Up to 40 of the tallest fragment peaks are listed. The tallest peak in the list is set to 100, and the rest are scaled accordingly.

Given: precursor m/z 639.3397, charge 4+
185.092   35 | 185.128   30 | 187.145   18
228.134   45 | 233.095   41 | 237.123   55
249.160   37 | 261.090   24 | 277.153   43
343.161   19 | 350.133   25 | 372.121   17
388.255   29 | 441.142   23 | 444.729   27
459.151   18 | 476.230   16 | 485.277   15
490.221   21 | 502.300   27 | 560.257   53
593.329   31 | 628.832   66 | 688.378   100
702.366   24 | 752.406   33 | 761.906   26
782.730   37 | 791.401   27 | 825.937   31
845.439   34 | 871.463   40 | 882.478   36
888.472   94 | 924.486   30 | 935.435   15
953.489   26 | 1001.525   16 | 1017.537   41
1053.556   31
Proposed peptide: ALTYNDLIQAQKEISAHNQQLR (confidence 0.90)
Modifications: none
Chemical formula: C110H180N34O36
Mass error: -0.1 ppm
Explained intensity: 16%
Cleavages seen: 6 of 21
Peak identities: 953.489: y8; 761.906: y13(2+); 825.937: y14(2+); 882.478: y15(2+); 1053.556: y18(2+); 185.128: b2; 871.463: b16-H2O(2+)
Looks chimeric with: EMESIWNLQK (2+), giving 261.090: b2; 388.255: y3; 502.300: y4; 688.378: y5; 1017.537: y8

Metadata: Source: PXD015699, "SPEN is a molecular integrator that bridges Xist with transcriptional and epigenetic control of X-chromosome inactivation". Derived from Mus musculus. Conditions of this sample: material: nuclear extract; extract: GFP-trap immunoprecipitate. The digest was prepared with trypsin. Fragment spectra were generated by HCD and measured on Q Exactive HF-X.